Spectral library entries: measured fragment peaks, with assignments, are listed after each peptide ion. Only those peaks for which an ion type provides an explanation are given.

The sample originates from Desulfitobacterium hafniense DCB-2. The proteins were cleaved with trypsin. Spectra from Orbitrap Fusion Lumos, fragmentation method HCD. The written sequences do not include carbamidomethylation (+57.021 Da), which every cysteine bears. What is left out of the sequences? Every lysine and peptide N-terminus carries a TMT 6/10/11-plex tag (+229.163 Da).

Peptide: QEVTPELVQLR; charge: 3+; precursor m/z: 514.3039
[102.055, 3%] imm. E
[158.093, 5%] y1-NH3
[175.120, 14%] y1
[183.114, 1%] int(VT-H2O)
[185.166, 3%] int(LV-CO)
[199.109, 19%] int(TP)
[201.124, 2%] int(VT)
[213.161, 2%] int(LV)
[215.140, 1%] int(EL-CO)
[227.104, 24%] int(PE)
[228.135, 4%] int(VQ)
[230.171, 9%] whole tag
[243.135, 2%] int(EL)
[271.178, 5%] y2-NH3
[288.204, 6%] y2
[330.236, 7%] a1
[340.188, 11%] int(PEL)
[341.220, 5%] int(LVQ)
[358.231, 28%] b1
[398.253, 1%] y3-H2O
[399.237, 5%] y3-NH3
[416.264, 15%] y3
[427.761, 6%] y7^2
[439.257, 3%] int(PELV)
[459.279, 16%] a2
[487.274, 100%] b2
[498.306, 2%] y4-NH3
[558.348, 12%] a3
[567.317, 2%] int(PELVQ)
[586.343, 50%] b3
[611.390, 2%] y5-NH3
[628.417, 48%] y5
[659.396, 6%] a4
[669.381, 11%] b4-H2O
[687.391, 29%] b4
[739.450, 8%] y6-H2O
[757.460, 35%] y6
[836.502, 2%] y7-H2O
[837.491, 3%] y7-NH3
[854.513, 54%] y7
[885.492, 2%] a6
[913.487, 8%] b6
[955.561, 3%] y8
Certainty: confident, 99%